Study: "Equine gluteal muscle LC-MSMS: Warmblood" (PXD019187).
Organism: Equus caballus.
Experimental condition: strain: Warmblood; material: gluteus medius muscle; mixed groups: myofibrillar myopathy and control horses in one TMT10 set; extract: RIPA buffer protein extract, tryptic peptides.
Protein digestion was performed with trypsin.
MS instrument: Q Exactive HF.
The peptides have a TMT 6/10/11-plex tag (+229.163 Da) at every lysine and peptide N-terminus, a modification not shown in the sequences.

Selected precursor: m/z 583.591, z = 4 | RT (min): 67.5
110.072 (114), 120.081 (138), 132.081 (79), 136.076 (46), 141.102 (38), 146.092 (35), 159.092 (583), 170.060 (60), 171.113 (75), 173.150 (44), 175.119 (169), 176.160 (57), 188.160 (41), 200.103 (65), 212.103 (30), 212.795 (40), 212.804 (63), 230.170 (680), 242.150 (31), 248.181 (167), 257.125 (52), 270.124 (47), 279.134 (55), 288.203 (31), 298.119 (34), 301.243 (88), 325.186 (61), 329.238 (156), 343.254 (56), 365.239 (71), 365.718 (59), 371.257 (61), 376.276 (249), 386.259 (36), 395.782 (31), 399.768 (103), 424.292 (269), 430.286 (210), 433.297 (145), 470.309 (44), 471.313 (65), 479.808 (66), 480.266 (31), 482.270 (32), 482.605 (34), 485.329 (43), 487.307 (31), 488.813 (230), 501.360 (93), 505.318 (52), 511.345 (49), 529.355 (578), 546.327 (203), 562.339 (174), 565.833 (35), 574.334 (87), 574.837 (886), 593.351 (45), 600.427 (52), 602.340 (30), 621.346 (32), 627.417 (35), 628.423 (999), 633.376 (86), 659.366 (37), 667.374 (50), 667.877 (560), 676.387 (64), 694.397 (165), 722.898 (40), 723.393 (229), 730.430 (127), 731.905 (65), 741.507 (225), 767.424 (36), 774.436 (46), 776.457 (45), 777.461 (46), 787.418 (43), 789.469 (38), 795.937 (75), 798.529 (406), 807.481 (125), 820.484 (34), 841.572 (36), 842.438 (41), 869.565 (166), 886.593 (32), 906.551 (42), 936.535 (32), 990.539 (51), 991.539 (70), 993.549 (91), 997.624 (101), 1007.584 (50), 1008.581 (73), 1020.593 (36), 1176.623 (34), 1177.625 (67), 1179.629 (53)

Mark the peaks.
159.09 -> imm W; 171.11 -> int LG; 200.10 -> int AQ; 230.17 -> cleaved tag; 242.15 -> int LGA; 257.13 -> int GAQ; 301.24 -> a1; 329.24 -> b1; 376.28 -> y1; 395.78 -> y3 2+; 424.29 -> y4 2+; 430.29 -> b2; 433.30 -> y2; 479.81 -> y5-H2O 2+; 488.81 -> y5 2+; 501.36 -> a3; 511.35 -> b3-H2O; 529.36 -> b3; 546.33 -> y6 2+; 565.83 -> y7-H2O 2+; 574.84 -> y7 2+; 600.43 -> a4; 628.42 -> b4; 659.37 -> y8-NH3 2+; 667.88 -> y8 2+; 722.90 -> y9-H2O 2+; 723.39 -> y9-NH3 2+; 731.91 -> y9 2+; 741.51 -> b5; 767.42 -> y10 2+; 787.42 -> y11-NH3 2+; 795.94 -> y11 2+; 798.53 -> b6; 841.57 -> a7; 869.57 -> b7; 993.55 -> y15-NH3 2+; 997.62 -> b8

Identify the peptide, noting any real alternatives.
VTVVLGAQWGDEGKGK
Chance of being right: 99%
Probably mixed in: YSLTLVNPAGEK [z=3] - 480.27 -> b2; 505.32 -> y2; 562.34 -> y3; 593.35 -> b3; 633.38 -> y4; 694.40 -> b4; 730.43 -> y5; 807.48 -> b5; 906.55 -> b6; 1020.59 -> b7